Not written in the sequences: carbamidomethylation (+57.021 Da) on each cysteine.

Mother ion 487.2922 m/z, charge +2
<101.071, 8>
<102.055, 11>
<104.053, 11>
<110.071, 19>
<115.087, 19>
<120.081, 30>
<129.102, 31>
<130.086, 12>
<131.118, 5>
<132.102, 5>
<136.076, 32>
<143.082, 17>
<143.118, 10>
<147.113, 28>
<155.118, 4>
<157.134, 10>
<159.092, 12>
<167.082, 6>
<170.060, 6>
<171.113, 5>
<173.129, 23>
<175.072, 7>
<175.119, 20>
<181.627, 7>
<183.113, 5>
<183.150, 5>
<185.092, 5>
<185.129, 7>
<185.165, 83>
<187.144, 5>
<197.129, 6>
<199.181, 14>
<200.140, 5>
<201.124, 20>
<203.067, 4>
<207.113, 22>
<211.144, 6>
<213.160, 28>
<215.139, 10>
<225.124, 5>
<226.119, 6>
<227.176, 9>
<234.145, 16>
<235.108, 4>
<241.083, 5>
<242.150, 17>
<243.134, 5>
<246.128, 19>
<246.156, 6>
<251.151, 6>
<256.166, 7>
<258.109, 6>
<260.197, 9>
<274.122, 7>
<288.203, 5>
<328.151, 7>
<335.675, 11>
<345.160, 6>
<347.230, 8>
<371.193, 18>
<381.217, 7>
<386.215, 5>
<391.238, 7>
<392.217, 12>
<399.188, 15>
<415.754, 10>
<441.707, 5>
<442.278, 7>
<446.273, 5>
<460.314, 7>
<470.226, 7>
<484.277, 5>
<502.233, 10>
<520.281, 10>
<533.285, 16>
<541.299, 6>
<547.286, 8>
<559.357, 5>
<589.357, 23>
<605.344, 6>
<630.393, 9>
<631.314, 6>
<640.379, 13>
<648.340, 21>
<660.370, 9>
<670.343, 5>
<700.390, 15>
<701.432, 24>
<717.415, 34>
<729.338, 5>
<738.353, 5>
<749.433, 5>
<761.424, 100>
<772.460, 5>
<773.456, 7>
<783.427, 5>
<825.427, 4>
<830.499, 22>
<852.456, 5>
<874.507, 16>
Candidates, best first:
* VIIQEMLK, probability 99%
Molecular formula: C44H80N10O12S | Calculated mass: 972.5678 Da | Precursor error: +2.1 ppm | Intensity explained: 34%
Fragment assignments: imm. Q at 101.071; imm. E at 102.055; imm. M at 104.053; y1-H2O+ at 129.102; y1-NH3+ at 130.086; y1+ at 147.113; a2+ at 185.165; b2+ at 213.160; y2+ at 260.197; internal IQE at 371.193; y6++ at 381.217; y3+ at 391.238; internal IIQE at 484.277; internal IQEM at 502.233; y4+ at 520.281; y5-NH3+ at 631.314; y5+ at 648.340; y6+ at 761.424; y7+ at 874.507
Likely also present: CLAALASLR (2+, m/z 487.78): y1+ at 175.119; b2+ at 274.122; y2+ at 288.203; b3+ at 345.160; y4+ at 446.273; y5+ at 559.357; y6+ at 630.393; y7+ at 701.432

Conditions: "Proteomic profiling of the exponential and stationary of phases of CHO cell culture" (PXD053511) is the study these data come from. Sample organism: Cricetulus griseus. Enzymatic digestion was performed using trypsin. Spectra were acquired by HCD fragmentation; the instrument was Orbitrap Eclipse.